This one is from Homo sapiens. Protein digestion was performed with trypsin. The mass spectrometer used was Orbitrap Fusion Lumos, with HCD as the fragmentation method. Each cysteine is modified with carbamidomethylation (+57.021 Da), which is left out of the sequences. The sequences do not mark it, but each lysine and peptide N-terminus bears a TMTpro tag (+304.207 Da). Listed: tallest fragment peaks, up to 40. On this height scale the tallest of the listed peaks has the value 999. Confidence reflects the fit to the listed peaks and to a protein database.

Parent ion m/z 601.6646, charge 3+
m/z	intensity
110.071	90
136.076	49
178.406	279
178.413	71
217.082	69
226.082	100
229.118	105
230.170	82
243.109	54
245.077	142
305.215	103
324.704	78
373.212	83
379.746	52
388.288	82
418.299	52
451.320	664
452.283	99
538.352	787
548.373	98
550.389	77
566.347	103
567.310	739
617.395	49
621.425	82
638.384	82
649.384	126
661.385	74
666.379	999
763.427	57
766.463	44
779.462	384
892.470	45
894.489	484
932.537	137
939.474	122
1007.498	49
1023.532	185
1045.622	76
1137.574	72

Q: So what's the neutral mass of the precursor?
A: 1801.972 Da, i.e. (m/z − 1.00728) × 3.

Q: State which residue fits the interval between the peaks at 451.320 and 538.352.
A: The interval measures 87.032 and matches serine (S), residue mass 87.032.

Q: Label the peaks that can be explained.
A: 666.38: b3 | 538.35: y2 | 567.31: b2 | 451.32: y1 | 894.49: b5 | 779.46: b4 | 1023.53: b6 | 245.08: internal DE | 649.38: y3-NH3 | 229.12: internal LD | 305.22: tag ion | 452.28: b1 | 638.38: a3 | 324.70: y3-H2O++ | 1137.57: b7 | 217.08: internal DE-CO | 763.43: y4-NH3 | 243.11: internal NQ | 1007.50: y6-NH3 | 892.47: y5-NH3

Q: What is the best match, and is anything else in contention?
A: FDVLDENQSK
ID confidence: 99%

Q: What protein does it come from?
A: E3 ubiquitin-protein ligase TRAF7 (TRAF7, Q6Q0C0), residues 337 to 346.

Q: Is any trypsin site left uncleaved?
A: No site was missed.

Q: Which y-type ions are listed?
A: y1 and y2.